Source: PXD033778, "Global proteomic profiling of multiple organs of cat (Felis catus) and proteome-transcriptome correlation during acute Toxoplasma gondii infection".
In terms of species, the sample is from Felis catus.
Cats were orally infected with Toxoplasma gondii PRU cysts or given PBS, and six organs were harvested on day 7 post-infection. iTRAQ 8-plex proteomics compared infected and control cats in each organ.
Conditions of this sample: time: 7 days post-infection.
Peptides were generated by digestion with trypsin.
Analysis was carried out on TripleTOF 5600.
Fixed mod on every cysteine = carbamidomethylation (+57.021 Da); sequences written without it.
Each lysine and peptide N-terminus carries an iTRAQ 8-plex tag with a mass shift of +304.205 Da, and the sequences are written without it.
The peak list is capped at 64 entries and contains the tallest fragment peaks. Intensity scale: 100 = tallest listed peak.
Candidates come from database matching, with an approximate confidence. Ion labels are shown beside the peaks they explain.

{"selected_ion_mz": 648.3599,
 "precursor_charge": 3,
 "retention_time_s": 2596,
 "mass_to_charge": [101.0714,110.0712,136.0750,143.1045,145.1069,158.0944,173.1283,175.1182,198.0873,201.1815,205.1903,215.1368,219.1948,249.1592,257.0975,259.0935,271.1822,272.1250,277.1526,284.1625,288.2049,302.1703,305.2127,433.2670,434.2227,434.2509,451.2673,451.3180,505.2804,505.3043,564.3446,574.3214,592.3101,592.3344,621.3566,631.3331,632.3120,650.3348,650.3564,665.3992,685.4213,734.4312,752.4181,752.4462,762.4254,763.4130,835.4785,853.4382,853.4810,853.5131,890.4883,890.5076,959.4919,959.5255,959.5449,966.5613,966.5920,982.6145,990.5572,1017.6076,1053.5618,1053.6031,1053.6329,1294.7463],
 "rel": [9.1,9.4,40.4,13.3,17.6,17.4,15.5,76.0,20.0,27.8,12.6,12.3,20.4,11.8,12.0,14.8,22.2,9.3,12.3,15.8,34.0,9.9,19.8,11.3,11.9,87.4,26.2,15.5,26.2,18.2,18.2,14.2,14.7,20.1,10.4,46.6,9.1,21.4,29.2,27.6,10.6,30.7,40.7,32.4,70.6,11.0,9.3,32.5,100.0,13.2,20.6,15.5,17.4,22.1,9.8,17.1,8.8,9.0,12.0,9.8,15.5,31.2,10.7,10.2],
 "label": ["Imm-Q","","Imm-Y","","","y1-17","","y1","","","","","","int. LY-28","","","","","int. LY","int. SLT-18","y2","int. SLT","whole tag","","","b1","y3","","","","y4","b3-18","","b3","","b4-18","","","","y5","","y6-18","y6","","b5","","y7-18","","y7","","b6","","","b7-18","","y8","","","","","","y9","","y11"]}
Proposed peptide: EASGLQSLTSTLYLR (prob. 0.99)
Modified residues: only the fixed ones
Calculated mass: 1942.0678 Da
Mass error: -5.1 ppm
Share of listed intensity explained: 59%
Bonds covered: 13 of 14
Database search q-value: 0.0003
Protein match: Ig-like domain-containing protein (BCAM, A0ABI7Y6U1)
Taxon: Felis catus
Stretches of unproven order: A2-S3